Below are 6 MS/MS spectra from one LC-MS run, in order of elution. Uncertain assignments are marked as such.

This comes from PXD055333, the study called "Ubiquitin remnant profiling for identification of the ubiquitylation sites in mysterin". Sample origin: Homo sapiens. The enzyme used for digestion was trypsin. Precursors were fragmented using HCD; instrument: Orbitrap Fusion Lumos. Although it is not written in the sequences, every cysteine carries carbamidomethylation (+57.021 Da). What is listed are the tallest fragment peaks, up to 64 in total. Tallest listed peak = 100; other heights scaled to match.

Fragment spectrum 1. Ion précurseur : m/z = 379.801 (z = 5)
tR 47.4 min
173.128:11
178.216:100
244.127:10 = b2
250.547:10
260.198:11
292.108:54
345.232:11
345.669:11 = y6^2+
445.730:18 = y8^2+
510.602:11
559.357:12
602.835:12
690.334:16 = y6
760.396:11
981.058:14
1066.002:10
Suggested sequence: KDIK[GG]GSYVSIHSSGFR [35%]; alternatively K[GG]DIKGSYVSIHSSGFR [25%]; alternatively anything else [40%]
Positional isomers that this scan does not fully resolve.

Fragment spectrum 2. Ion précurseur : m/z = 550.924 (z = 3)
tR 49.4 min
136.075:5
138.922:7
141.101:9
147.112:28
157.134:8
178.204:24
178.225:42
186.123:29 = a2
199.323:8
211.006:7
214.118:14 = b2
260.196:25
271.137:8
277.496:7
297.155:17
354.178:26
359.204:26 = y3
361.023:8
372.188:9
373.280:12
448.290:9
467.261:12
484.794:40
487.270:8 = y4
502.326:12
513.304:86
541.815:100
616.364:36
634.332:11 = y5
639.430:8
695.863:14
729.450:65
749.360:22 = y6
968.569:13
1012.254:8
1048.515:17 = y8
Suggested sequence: NVMEEGK[GG]DFQPSR [99%]

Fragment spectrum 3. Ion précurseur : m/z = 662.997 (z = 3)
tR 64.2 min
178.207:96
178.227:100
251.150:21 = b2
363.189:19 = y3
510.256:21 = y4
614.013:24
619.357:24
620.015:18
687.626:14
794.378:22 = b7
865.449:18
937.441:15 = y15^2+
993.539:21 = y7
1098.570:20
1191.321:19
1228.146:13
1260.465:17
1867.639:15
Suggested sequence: LHGLDEEAEQK[GG]LFSEK [90%]

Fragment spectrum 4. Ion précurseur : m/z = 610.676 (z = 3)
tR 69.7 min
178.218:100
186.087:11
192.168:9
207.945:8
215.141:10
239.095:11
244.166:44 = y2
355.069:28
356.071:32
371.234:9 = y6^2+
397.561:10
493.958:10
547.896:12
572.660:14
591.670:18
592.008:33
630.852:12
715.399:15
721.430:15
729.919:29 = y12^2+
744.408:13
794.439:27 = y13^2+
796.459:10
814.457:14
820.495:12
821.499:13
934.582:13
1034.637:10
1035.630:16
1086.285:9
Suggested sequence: K[GG]ELQTFIDRLEVPK [90%]

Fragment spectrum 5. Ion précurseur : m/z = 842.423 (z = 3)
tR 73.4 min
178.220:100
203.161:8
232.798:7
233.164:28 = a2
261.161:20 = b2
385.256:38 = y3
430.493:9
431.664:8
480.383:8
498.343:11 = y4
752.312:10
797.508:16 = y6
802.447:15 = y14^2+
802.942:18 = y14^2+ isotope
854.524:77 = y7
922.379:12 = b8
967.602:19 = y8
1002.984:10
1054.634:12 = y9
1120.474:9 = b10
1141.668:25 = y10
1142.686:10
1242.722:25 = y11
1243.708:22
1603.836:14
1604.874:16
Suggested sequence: FLEENSSDPTYTSSLGGK[GG]IPIR [99%]

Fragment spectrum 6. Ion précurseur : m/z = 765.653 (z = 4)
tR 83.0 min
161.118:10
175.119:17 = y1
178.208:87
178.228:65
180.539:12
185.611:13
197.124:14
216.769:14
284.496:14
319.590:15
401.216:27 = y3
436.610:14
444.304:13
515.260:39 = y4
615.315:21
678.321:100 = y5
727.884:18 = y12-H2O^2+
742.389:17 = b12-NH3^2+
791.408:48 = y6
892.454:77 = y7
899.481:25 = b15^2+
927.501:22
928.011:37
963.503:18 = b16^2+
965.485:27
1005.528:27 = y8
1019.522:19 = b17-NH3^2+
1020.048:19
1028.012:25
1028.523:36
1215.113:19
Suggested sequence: K[GG]IEQDTDTKITISPLQELTLYNPER [50%]; alternatively KIEQDTDTK[GG]ITISPLQELTLYNPER [40%]
Positional isomers that this scan does not fully resolve.